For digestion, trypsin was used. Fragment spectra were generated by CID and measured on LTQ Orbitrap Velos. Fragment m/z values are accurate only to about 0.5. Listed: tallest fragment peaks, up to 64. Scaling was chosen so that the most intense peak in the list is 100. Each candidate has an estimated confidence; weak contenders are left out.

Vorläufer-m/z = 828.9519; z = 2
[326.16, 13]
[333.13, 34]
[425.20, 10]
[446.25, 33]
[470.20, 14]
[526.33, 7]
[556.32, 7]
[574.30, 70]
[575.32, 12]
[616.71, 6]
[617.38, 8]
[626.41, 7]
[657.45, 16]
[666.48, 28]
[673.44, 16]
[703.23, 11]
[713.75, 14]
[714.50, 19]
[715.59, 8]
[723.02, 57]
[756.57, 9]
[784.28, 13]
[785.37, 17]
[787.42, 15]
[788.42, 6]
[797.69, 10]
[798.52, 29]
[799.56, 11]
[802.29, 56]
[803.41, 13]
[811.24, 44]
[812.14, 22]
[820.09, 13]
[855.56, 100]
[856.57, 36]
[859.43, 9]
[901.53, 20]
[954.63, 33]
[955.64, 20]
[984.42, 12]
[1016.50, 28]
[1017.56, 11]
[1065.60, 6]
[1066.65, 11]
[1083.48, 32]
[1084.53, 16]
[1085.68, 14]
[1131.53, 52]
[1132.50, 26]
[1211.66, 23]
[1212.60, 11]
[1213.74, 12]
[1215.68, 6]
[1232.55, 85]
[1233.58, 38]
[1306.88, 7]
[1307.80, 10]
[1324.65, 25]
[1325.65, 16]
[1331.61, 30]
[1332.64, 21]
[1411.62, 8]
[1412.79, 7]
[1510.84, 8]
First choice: VLIVTDDNNVQLSAR
Confidence: very high, 99%
Mods: none
Matched intensity: 59%
Measured neutral mass: 1655.889 Da
Order not fixed by the main ion series: V1-L2, A14-R15
Ion assignments: 326.16 [b3]; 333.13 [y3]; 425.20 [b4]; 446.25 [y4]; 526.33 [b5]; 556.32 [y5-H2O]; 574.30 [y5]; 575.32 [y5 13C]; 616.71 [y11^2+]; 657.45 [y12-H2O^2+]; 666.48 [y12^2+]; 673.44 [y6]; 723.02 [y13^2+]; 787.42 [y7]; 788.42 [y7 13C]; 820.09 [prec-H2O^2+]; 901.53 [y8]; 984.42 [b9]; 1016.50 [y9]; 1017.56 [y9 13C]; 1065.60 [b10-H2O]; 1083.48 [b10]; 1084.53 [b10 13C]; 1131.53 [y10]; 1132.50 [y10 13C]; 1211.66 [b11]; 1212.60 [b11 13C]; 1215.68 [y11-NH3]; 1232.55 [y11]; 1233.58 [y11 13C]; 1324.65 [b12]; 1325.65 [b12 13C]; 1331.61 [y12]; 1332.64 [y12 13C]; 1411.62 [b13]; 1412.79 [b13 13C]